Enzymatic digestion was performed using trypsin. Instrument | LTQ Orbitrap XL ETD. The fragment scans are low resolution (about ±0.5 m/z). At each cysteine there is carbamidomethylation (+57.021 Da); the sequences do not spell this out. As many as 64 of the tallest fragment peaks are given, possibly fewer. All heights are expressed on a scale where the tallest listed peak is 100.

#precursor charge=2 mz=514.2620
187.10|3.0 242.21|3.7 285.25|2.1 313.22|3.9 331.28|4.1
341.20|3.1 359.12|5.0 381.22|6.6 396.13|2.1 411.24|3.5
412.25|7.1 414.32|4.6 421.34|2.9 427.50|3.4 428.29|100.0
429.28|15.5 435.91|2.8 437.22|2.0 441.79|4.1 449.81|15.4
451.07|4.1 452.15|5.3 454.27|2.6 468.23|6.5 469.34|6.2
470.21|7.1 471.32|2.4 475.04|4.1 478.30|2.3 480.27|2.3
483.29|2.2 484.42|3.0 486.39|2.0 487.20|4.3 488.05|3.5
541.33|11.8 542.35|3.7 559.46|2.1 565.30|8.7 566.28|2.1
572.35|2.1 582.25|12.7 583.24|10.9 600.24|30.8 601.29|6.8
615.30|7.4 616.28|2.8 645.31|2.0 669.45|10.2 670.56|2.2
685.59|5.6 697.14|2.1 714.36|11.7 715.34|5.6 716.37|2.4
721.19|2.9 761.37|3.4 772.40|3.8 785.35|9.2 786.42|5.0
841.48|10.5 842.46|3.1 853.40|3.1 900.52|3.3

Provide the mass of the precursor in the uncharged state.
Mass (neutral) 1026.509 Da, computed as (m/z − 1.00728) × 2.

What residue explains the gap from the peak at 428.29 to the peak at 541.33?
The gap amounts to 113.04; the matching residue is leucine or isoleucine (L/I) at residue mass 113.08.

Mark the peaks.
428.29 = y4, 541.33 = y5 +I, 669.45 = y6 +Q, 841.48 = y8 +GD, 187.10 = b2 +GE, 359.12 = b4 +GD, 487.20 = b5 +Q, 600.24 = b6 +I, 853.40 = b9 +PGV, 313.22 = y3-18, 411.24 = y4-17, 341.20 = b4-18, 470.21 = b5-17, 582.25 = b6-18, 429.28 = y4+i, 471.32 = b5-17+i, 542.35 = y5+i, 601.29 = b6+i, 670.56 = y6+i, 842.46 = y8+i

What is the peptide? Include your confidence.
GEGDQIPGVR
Probability: 99%

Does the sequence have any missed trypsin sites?
No missed cleavages.

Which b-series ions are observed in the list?
b2, b4, b5, b6 and b9.

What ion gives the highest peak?
You are looking at y4 at m/z 428.29, which corresponds to the last 4 residues (PGVR), charge 1+.

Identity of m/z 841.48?
m/z 841.48 is assigned as y8, that is, the last 8 residues (GDQIPGVR), charge 1+.